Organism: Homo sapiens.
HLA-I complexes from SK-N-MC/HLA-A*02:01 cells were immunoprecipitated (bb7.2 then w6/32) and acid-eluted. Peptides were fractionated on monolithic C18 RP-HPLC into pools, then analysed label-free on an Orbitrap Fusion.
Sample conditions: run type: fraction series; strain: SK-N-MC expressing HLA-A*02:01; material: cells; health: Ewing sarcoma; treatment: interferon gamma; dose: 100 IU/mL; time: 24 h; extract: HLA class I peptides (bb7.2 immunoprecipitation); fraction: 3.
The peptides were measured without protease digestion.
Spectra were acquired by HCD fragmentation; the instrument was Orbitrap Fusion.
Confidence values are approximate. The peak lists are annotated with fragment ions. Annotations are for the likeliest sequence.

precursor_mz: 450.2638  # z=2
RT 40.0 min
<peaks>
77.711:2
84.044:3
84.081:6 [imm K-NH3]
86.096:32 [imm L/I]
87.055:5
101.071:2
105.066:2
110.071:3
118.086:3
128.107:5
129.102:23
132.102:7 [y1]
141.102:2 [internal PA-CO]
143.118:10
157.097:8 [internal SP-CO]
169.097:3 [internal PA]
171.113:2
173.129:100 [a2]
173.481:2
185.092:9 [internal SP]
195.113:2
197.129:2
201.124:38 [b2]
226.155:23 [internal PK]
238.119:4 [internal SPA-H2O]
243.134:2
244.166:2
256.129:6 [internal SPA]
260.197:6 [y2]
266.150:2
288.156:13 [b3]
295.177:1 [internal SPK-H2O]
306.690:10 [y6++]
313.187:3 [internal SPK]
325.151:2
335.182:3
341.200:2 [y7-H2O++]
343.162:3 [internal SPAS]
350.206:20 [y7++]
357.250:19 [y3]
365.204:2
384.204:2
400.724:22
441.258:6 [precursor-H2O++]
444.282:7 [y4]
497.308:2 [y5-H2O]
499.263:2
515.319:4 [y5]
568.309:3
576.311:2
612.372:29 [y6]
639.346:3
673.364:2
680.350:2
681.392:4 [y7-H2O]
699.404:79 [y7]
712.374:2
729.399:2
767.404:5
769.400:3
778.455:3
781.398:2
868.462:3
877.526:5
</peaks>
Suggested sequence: SISPASPKI [high, 99%]
Formula: C40H70N10O13 | Calculated monoisotopic mass: 898.5124 Da | Mass error: +0.7 ppm | Intensity explained: 76% | Backbone bonds with an ion: 7 of 8 | Protein: Ataxin-2-like protein (ATXN2L, Q8WWM7) | Measured neutral mass: 898.513 Da